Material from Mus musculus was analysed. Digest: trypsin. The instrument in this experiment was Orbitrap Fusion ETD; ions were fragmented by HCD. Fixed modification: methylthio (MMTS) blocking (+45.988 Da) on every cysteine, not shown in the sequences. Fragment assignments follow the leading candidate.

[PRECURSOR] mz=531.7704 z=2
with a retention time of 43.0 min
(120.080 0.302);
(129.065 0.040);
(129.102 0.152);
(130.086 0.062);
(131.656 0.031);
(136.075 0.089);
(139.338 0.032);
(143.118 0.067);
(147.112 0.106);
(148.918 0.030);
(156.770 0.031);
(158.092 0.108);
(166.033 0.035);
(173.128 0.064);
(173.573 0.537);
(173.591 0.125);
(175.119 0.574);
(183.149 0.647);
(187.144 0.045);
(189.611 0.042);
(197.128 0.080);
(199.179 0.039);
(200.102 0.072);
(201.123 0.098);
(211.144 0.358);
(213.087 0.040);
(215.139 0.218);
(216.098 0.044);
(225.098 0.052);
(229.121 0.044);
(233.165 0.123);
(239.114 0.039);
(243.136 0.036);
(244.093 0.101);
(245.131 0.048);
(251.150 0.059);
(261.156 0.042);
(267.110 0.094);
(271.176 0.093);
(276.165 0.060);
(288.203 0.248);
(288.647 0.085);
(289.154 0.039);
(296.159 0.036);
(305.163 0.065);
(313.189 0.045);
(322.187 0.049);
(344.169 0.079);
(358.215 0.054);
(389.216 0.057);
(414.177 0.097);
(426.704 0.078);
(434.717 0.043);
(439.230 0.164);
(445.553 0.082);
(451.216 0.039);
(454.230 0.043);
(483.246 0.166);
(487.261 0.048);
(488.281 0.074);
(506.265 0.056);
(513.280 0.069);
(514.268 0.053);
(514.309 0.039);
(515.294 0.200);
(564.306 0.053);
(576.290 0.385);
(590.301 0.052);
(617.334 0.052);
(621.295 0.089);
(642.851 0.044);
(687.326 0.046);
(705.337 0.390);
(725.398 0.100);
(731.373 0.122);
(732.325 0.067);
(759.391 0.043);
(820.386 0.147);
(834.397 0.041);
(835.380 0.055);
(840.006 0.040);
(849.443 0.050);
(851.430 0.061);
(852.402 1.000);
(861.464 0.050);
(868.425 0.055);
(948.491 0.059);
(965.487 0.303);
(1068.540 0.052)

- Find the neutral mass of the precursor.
  1061.526 Da. Working: subtract the proton mass 1.00728 from the m/z, then multiply by 2.

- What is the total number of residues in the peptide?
  A total of 8 residues.

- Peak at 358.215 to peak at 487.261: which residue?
  The observed gap, 129.046, agrees with the residue mass of glutamate (E), 129.043.

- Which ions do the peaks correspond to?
  y1 +R = 175.119 | y2 +T = 276.165 | y3 +Y = 439.230 | y4 +H = 576.290 | y4 2+ = 288.647 | y5 +E = 705.337 | y6 +F = 852.402 | y6 2+ = 426.704 | y7 +L = 965.487 | y7 2+ = 483.246 | b2 +PL = 211.144 | b3 +F = 358.215 | b4 +E = 487.261 | y1-NH3 = 158.092 | y5-H2O = 687.326 | y5-H2O 2+ = 344.169 | y6-H2O = 834.397 | y6-NH3 = 835.380 | a2 = 183.149 | int. EH-CO = 239.114 | int. EH = 267.110 | int. FEH = 414.177 | imm. F = 120.080 | imm. Y = 136.075

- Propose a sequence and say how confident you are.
  PLFEHYTR [confident, 99%]

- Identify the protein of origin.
  Cytosol aminopeptidase (Lap3, Q9CPY7), residues 433 to 440.

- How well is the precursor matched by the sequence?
  Theory gives m/z 531.7720; the error is then -3.0 ppm.

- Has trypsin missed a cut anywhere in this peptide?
  Zero missed sites.